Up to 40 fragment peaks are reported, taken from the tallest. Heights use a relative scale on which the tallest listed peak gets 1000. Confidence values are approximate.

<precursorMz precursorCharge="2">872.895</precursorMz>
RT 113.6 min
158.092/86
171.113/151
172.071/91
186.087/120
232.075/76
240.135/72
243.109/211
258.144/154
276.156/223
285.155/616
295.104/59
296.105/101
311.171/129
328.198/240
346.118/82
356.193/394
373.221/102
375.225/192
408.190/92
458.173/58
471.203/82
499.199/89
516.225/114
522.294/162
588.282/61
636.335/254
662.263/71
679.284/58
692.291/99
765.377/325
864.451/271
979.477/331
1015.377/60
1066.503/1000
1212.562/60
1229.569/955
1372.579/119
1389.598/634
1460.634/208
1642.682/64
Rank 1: LGNAC[Carbamidomethyl]YSDVENFVEK - secure, 99%
Chemical formula: C75H113N19O27S | Calculated monoisotopic mass: 1743.7774 Da | From protein: Leucine--tRNA ligase subunit alpha (leuS, O66680) | Protein positions: 299-313 | Order taken from the database: L1-G2, E14-K15
Peaks accounted for: {"y9": 1066.503, "y10": 1229.569, "y11": 1389.598, "b3": 285.155, "b4": 356.193, "y8": 979.477, "y6": 765.377, "y7": 864.451, "y5": 636.335, "a4": 328.198, "y2": 276.156, "int(GNA)": 243.109, "y12": 1460.634, "y3": 375.225, "y4": 522.294, "y2-18": 258.144, "b2": 171.113, "int(NA)": 186.087, "y11-17": 1372.579, "b5": 516.225, "int(GN)": 172.071, "b5-17": 499.199, "int(NA-28)": 158.092, "int(NAC[Carbamidomethyl])": 346.118, "int(AC[Carbamidomethyl])": 232.075, "b6-17": 662.263, "b6": 679.284}

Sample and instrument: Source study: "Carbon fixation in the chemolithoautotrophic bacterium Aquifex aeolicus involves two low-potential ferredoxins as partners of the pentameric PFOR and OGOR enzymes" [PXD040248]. The sample is from Aquifex aeolicus. Sample conditions: strain: VF5; material: cells; medium: SME mineral medium with thiosulfate under H2/CO2; time: late exponential phase; extract: total protein extract (5% SDS), S-Trap digestion. Enzyme used for proteolysis: trypsin. MS instrument: Q Exactive | fragmentation: HCD.